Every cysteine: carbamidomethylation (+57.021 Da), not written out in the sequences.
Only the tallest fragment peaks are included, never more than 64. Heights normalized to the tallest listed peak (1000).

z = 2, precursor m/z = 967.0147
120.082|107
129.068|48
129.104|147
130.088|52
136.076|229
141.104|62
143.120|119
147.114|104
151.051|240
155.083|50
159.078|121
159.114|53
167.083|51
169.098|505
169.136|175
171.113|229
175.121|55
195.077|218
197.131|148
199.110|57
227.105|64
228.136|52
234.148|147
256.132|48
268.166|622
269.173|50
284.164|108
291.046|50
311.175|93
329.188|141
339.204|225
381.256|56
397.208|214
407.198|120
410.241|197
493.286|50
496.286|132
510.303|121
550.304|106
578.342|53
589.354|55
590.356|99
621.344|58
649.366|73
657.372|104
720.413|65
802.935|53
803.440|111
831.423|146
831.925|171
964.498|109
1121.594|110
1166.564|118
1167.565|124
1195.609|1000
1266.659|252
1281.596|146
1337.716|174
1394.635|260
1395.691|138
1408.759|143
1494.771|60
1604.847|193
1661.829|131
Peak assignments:
y1+	175.121
y5+	589.354
y11+	1195.609
y12+	1266.659
y13+	1337.716
y14+	1408.759
y16+	1604.847
y16++	802.935
b2+	171.113
b3+	228.136
b4+	329.188
b4-H2O+	311.175
b7-H2O+	578.342
b8-H2O+	649.366
b9-H2O+	720.413
a2+	143.120
internal GTP	256.132
internal PVA	268.166
internal PVAA	339.204
internal PVAAA	410.241
immonium F	120.082
Peptide call: AVGTPVAAAPSSSFTPGFLR
Conf.: high, 90%
Modified residues: none
Elemental formula: C88H137N23O26
Calculated monoisotopic mass: 1932.0105 Da
Error: +2.2 ppm
Matched intensity: 42%
Cleavages seen: 9 of 19
From protein: mRNA decay activator protein ZFP36L2 (Zfp36l2, P23949)
Protein positions: 35-54
Taxon: Mus musculus
Observed mass: 1932.015 Da
Residues whose order the peaks leave open: A1-V2, P5-V6, P10-T15, P16-L19

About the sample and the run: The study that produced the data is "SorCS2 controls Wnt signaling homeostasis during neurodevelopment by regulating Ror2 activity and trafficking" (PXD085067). The specimen is from Mus musculus. Conditions of this sample: extract: Ror2 immunoprecipitation; treatment: vehicle; method: nanoLC-MS/MS, Q Exactive, data-dependent HCD. The digest was prepared with trypsin.